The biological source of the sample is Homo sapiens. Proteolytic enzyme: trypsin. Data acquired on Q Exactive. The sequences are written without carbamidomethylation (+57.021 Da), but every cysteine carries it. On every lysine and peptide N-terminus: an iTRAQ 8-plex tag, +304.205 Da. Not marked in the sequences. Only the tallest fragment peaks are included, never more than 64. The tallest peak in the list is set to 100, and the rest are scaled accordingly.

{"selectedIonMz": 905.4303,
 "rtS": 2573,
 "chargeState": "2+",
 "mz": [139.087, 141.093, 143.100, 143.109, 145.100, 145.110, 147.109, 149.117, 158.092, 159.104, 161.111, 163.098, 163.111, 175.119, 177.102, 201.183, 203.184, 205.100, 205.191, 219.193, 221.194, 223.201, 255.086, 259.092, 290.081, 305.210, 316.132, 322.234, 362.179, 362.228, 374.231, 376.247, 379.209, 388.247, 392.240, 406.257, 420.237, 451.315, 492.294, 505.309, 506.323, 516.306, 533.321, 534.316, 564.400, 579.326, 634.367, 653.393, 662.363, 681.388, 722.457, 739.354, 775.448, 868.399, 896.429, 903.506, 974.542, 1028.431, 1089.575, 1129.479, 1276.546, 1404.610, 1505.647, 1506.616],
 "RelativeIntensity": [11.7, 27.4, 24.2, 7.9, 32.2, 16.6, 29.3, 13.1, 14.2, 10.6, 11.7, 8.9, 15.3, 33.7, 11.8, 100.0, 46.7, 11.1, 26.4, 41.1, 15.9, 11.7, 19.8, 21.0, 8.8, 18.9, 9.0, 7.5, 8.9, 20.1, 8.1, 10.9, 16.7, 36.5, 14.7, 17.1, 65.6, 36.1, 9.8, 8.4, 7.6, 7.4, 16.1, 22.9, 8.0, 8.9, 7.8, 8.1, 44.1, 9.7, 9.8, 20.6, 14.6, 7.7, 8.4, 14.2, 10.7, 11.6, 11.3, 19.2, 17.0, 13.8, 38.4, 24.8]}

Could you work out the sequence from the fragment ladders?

The 2+ precursor ion, m/z 905.4303, has neutral mass 1808.846 Da.

y series, read from the C-terminus, beginning at water plus a proton (19.018):
y1 175.119: +156.101 = R
y3 379.209: +204.090 = perhaps F + G (order unknown)
y4 492.294: +113.085 = L/I
y5 579.326: +87.032 = S
y6 739.354: +160.028 = C(+57.02)
y7 868.399: +129.045 = E
y8 1028.431: +160.032 = C(+57.02)
y9 1129.479: +101.048 = T
y10 1276.546: +147.067 = F
y11 1404.610: +128.064 = Q
Gap between the last y ion and the whole peptide (MH+): 405.24 = T with the terminal +304.21

The b series goes from the N-terminus, and its starting value is a proton (1.007):
b1 406.257: +405.250 = T with the terminal +304.21
b2 534.316: +128.059 = Q
b3 681.388: +147.072 = F

These steps get as far as TQFTCECSL[204.090]R, leaving the gaps open. L stands for leucine or isoleucine, which have the same mass.

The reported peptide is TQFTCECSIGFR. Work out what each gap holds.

The gap of 204.090 is GF, calculated 204.090.
Its calculated mass is 1808.849 Da, and the precursor gives 1808.846.

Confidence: 0.99
Peak labels: 158.092 -> y1-NH3, 175.119 -> y1, 362.179 -> y3-NH3, 379.209 -> y3, 406.257 -> b1, 492.294 -> y4, 506.323 -> a2, 516.306 -> b2-H2O, 534.316 -> b2, 579.326 -> y5, 653.393 -> a3, 681.388 -> b3, 739.354 -> y6, 868.399 -> y7, 896.429 -> precursor-H2O²⁺, 1028.431 -> y8, 1129.479 -> y9, 1276.546 -> y10, 1404.610 -> y11
Probably mixed in: DLELQADSAIK (2+, m/z 906.02): 451.315 -> y1, 533.321 -> b2, 564.400 -> y2, 662.363 -> b3, 775.448 -> b4, 903.506 -> b5, 974.542 -> b6, 1089.575 -> b7